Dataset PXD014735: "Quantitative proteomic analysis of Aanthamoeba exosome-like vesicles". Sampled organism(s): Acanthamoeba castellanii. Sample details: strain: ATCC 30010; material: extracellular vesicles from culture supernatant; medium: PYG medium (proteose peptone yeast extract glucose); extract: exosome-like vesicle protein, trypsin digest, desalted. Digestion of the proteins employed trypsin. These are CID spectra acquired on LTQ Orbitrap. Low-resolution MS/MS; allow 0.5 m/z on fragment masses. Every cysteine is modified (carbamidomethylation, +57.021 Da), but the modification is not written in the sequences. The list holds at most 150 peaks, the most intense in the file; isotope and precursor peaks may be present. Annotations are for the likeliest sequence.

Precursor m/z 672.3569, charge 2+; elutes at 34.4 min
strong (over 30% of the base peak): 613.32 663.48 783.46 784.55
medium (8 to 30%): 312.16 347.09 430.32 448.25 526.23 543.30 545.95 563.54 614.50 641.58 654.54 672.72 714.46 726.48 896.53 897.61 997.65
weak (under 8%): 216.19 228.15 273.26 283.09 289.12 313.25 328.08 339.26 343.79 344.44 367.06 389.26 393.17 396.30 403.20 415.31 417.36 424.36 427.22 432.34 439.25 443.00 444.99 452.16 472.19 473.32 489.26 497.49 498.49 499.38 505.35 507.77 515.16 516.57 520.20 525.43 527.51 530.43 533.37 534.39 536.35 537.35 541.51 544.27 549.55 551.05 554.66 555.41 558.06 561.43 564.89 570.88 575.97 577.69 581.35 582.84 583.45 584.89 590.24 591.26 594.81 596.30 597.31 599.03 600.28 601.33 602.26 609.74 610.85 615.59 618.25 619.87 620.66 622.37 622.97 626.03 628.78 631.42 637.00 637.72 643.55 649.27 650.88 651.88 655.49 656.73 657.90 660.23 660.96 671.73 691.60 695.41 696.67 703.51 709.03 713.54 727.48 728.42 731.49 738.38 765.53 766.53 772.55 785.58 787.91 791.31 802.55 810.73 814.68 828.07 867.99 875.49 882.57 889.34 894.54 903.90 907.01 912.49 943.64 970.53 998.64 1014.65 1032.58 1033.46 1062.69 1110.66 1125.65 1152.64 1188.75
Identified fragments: 312.16: y2+, 347.09: b3+, 427.22: y3+, 430.32: b4-H2O+, 448.25: b4+, 526.23: y4+, 533.37: a5+, 543.30: b5-H2O+, 561.43: b5+, 563.54: y10++, 596.30: y5-NH3+, 613.32: y5+, 614.50: y5+ 13C, 663.48: p-H2O++, 714.46: b7-NH3+, 726.48: y6+, 727.48: y6+ 13C, 731.49: b7+, 765.53: y7-H2O+, 766.53: y7-H2O+ 13C, 783.46: y7+, 784.55: y7+ 13C, 896.53: y8+, 897.61: y8+ 13C, 997.65: y9+, 998.64: y9+ 13C, 1014.65: b10-H2O+, 1032.58: b10+, 1033.46: b10+ 13C, 1125.65: y10+, 1152.64: b11-NH3+
Best match: FAQTIGISVDHR, secure, 99%
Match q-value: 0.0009 | Organism: Acanthamoeba castellanii | Measured neutral mass: 1342.699 Da | Order not fixed by the main ion series: F1-A2, H11-R12